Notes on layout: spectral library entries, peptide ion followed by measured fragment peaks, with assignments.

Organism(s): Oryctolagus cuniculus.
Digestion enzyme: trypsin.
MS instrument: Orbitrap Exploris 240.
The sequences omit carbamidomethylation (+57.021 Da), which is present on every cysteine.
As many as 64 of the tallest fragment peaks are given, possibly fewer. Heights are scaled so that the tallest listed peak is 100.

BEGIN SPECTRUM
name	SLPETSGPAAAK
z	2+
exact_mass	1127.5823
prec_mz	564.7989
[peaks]
110.071 <13>
115.087 <6>
119.049 <6>
120.081 <10>
129.102 <53> [y1-H2O]
130.086 <20> [y1-NH3]
131.081 <4>
136.076 <100>
147.113 <26> [y1]
158.093 <2>
159.077 <6>
171.076 <4>
173.129 <31> [a2]
175.119 <12>
178.086 <4>
185.165 <3>
189.087 <4>
199.108 <18>
201.124 <5> [b2]
215.139 <12>
217.082 <4>
218.150 <6> [y2]
223.108 <8>
226.119 <4> [int. GPA]
227.102 <17>
233.093 <2>
240.134 <8> [int. PAA]
241.083 <3>
243.134 <4>
251.104 <3>
258.142 <3>
259.091 <4>
260.197 <9>
286.151 <3>
288.119 <3>
289.188 <3> [y3]
293.112 <2>
328.151 <5> [int. PET]
383.217 <2>
388.135 <3>
455.735 <6> [y10-H2O 2+]
456.220 <3>
457.277 <4> [y5]
464.740 <11> [y10 2+]
500.282 <3>
514.300 <8> [y6]
518.293 <3>
589.243 <2>
598.307 <5>
601.333 <11> [y7]
629.305 <2>
647.322 <6>
702.379 <29> [y8]
711.339 <3>
718.351 <4>
745.370 <4>
764.372 <3>
810.390 <6>
813.411 <5> [y9-H2O]
831.422 <17> [y9]
919.439 <13>
928.474 <12> [y10]
1053.507 <3>
1146.521 <3>
END SPECTRUM
ID confidence: almost certain